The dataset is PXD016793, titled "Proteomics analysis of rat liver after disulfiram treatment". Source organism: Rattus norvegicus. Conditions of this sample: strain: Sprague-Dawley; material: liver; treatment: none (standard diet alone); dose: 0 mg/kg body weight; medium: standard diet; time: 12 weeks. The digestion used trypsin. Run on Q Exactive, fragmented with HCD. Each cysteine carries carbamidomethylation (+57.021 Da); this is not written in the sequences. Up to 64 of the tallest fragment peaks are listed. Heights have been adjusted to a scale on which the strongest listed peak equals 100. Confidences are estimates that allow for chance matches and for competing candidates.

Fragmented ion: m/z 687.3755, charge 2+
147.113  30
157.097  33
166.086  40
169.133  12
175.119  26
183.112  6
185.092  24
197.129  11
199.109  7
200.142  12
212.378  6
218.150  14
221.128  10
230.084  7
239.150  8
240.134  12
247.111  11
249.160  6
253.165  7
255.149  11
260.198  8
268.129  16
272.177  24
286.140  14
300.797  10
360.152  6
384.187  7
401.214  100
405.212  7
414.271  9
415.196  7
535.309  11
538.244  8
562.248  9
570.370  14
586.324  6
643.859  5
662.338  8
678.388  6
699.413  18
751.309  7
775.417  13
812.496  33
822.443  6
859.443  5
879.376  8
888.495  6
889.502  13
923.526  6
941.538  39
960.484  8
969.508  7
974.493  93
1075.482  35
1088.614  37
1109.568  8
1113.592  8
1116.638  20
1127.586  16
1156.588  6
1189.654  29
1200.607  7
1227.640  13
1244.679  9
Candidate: SPTFELERPVAK
Est. probability: 99%
Error: +1.0 ppm
Backbone bonds with an ion: 10 of 11
From protein: Secernin 3 (Scrn3, A0A0G2K189)
Precursor neutral mass: 1372.736 Da
Annotated peaks:
147.113  30 y1+
157.097  33 a2+
166.086  40 none
169.133  12 none
175.119  26 none
183.112  6 none
185.092  24 b2+
197.129  11 none
199.109  7 none
200.142  12 none
212.378  6 none
218.150  14 y2+
221.128  10 none
230.084  7 none
239.150  8 none
240.134  12 none
247.111  11 none
249.160  6 none
253.165  7 none
255.149  11 none
260.198  8 none
268.129  16 b3-H2O+
272.177  24 none
286.140  14 b3+
300.797  10 none
360.152  6 none
384.187  7 none
401.214  100 none
405.212  7 none
414.271  9 y4+
415.196  7 b4-H2O+
535.309  11 none
538.244  8 none
562.248  9 b5+
570.370  14 y5+
586.324  6 y10-H2O++
643.859  5 y11++
662.338  8 none
678.388  6 none
699.413  18 y6+
751.309  7 none
775.417  13 none
812.496  33 y7+
822.443  6 none
859.443  5 none
879.376  8 none
888.495  6 none
889.502  13 none
923.526  6 y8-H2O+
941.538  39 y8+
960.484  8 b8+
969.508  7 none
974.493  93 none
1075.482  35 none
1088.614  37 y9+
1109.568  8 none
1113.592  8 none
1116.638  20 none
1127.586  16 none
1156.588  6 b10+
1189.654  29 y10+
1200.607  7 none
1227.640  13 b11+
1244.679  9 none